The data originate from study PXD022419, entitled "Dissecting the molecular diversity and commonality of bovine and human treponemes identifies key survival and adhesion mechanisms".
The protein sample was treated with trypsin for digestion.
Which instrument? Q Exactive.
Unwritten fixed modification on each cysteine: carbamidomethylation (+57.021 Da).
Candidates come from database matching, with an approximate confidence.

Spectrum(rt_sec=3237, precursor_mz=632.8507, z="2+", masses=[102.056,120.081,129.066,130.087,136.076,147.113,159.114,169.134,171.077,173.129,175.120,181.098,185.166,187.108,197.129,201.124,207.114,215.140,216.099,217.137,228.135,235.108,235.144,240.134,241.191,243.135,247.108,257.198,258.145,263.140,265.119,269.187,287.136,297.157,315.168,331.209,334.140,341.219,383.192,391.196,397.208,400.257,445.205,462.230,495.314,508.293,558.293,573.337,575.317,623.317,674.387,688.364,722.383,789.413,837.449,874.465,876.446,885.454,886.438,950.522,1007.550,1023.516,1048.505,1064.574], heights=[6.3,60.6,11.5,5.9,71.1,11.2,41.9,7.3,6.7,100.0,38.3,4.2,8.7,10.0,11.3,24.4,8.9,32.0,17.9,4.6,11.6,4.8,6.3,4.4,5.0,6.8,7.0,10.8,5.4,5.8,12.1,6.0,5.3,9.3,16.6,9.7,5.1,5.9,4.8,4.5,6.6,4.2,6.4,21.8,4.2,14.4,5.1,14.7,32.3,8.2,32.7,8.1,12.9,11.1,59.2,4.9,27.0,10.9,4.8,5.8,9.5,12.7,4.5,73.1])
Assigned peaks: 175.120 y1 +R, 462.230 y4 +GTE, 575.317 y5 +I, 674.387 y6 +V, 837.449 y7 +Y, 950.522 y8 +L, 1007.550 y9 +G, 1064.574 y10 +G, 201.124 b2 +SL, 258.145 b3 +G, 315.168 b4 +G, 287.136 y2-NH3, 445.205 y4-NH3, 558.293 y5-NH3, 240.134 b3-H2O, 297.157 b4-H2O, 173.129 a2, 228.135 internal-LGG, 235.144 internal-YV-CO, 263.140 internal-YV, 341.219 internal-LGGL, 391.196 internal-GGLY, 102.056 Imm-E, 136.076 Imm-Y
Suggested sequence: SLGGLYVIGTER
Posterior probability: 0.99
Formula: C56H93N15O18
Theoretical neutral mass: 1263.6823 Da
Mass error: +3.6 ppm
Explained intensity: 55%
Bond coverage: 8 of 11
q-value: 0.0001
From protein: Protein translocase subunit SecA (secA, A0AA87NRB2)
Residues whose order the peaks leave open: S1-L2, G9-E11